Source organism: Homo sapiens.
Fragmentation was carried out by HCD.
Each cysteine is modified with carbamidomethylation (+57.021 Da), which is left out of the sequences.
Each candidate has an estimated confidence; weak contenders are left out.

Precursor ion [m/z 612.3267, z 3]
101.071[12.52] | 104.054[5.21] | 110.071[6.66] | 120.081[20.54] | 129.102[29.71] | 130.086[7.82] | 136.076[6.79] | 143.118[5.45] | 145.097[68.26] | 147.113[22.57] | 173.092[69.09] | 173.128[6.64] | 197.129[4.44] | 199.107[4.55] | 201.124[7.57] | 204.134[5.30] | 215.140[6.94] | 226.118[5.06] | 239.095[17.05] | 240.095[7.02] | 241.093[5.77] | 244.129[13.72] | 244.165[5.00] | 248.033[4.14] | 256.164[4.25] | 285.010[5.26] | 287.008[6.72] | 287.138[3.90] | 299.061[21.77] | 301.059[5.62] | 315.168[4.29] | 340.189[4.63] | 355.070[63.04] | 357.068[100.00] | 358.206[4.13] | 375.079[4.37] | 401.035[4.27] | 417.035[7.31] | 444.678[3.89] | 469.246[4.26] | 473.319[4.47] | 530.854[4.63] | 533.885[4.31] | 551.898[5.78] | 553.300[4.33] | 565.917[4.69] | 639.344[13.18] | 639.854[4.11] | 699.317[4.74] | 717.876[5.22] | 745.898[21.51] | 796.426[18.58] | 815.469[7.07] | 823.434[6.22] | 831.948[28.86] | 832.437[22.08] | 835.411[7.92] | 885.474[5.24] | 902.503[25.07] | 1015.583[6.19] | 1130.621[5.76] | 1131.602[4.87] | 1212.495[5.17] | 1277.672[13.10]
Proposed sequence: TAATGGVFDISNLDRLGK
Posterior probability: 99%
Next best: nothing close
Chemical formula: C79H131N23O27; Theoretical neutral mass: 1833.9585 Da; Precursor error: -0.1 ppm; Matched intensity: 50%; Bond coverage: 11 of 17; Protein match: Creatine kinase U-type, mitochondrial (CKMT1A, P12532); Measured neutral mass: 1833.958 Da
Fragment assignments:
101.071[12.52] (n/a) | 104.054[5.21] (n/a) | 110.071[6.66] (n/a) | 120.081[20.54] (immonium F) | 129.102[29.71] (y1-H2O) | 130.086[7.82] (y1-NH3) | 136.076[6.79] (n/a) | 143.118[5.45] (n/a) | 145.097[68.26] (a2) | 147.113[22.57] (y1) | 173.092[69.09] (b2) | 173.128[6.64] (internal IS-CO) | 197.129[4.44] (n/a) | 199.107[4.55] (n/a) | 201.124[7.57] (internal IS) | 204.134[5.30] (y2) | 215.140[6.94] (n/a) | 226.118[5.06] (b3-H2O) | 239.095[17.05] (n/a) | 240.095[7.02] (n/a) | 241.093[5.77] (n/a) | 244.129[13.72] (b3) | 244.165[5.00] (n/a) | 248.033[4.14] (n/a) | 256.164[4.25] (n/a) | 285.010[5.26] (n/a) | 287.008[6.72] (n/a) | 287.138[3.90] (n/a) | 299.061[21.77] (n/a) | 301.059[5.62] (n/a) | 315.168[4.29] (internal ISN) | 340.189[4.63] (n/a) | 355.070[63.04] (n/a) | 357.068[100.00] (n/a) | 358.206[4.13] (n/a) | 375.079[4.37] (n/a) | 401.035[4.27] (n/a) | 417.035[7.31] (n/a) | 444.678[3.89] (n/a) | 469.246[4.26] (n/a) | 473.319[4.47] (y4) | 530.854[4.63] (n/a) | 533.885[4.31] (n/a) | 551.898[5.78] (n/a) | 553.300[4.33] (n/a) | 565.917[4.69] (n/a) | 639.344[13.18] (y11²⁺) | 639.854[4.11] (n/a) | 699.317[4.74] (n/a) | 717.876[5.22] (n/a) | 745.898[21.51] (y14²⁺) | 796.426[18.58] (y15²⁺) | 815.469[7.07] (y7) | 823.434[6.22] (y16-NH3²⁺) | 831.948[28.86] (y16²⁺) | 832.437[22.08] (n/a) | 835.411[7.92] (n/a) | 885.474[5.24] (y8-NH3) | 902.503[25.07] (y8) | 1015.583[6.19] (y9) | 1130.621[5.76] (y10) | 1131.602[4.87] (n/a) | 1212.495[5.17] (n/a) | 1277.672[13.10] (y11)